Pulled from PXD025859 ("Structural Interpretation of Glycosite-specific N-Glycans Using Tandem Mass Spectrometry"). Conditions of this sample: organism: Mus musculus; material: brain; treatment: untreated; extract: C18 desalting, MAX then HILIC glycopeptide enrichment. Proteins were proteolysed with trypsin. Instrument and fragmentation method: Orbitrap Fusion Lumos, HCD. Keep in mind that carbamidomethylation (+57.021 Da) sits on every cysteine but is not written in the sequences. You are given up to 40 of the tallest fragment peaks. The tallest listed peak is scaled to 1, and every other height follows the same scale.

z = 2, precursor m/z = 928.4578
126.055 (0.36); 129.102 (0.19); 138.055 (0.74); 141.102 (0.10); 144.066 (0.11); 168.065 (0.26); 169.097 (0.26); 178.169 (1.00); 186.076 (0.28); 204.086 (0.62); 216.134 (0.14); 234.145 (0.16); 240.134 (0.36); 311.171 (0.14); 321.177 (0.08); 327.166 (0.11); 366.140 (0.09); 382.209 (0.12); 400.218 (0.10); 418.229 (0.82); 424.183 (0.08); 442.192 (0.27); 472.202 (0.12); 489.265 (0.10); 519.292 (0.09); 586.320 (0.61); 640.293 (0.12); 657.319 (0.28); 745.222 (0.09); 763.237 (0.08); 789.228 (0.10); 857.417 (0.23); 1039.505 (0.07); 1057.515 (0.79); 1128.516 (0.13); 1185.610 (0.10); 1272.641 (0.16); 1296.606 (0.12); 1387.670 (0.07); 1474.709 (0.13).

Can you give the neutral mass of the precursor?
1854.901 Da [(m/z − 1.00728) × 2].

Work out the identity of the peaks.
{"234.145": "y2 +SK", "321.177": "y3 +S", "418.229": "y4 +P", "489.265": "y5 +A", "586.320": "y6 +P", "1057.515": "y11", "1185.610": "y12 +K", "1272.641": "y13 +S", "1387.670": "y14 +D", "1474.709": "y15 +S", "857.417": "y18^2+ +PAA", "240.134": "b3 +AAP", "311.171": "b4 +A", "382.209": "b5 +A", "129.102": "y1-18", "216.134": "y2-18", "400.218": "y4-18", "1039.505": "y11-18", "141.102": "internal AP-28", "169.097": "internal AP", "327.166": "internal PAAS", "442.192": "internal PAASD", "472.202": "internal PSSAE"}

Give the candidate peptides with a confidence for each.
AAPAASDSKPSSAEPAPSSK (firm, 99%)

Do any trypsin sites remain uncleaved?
No missed cleavages.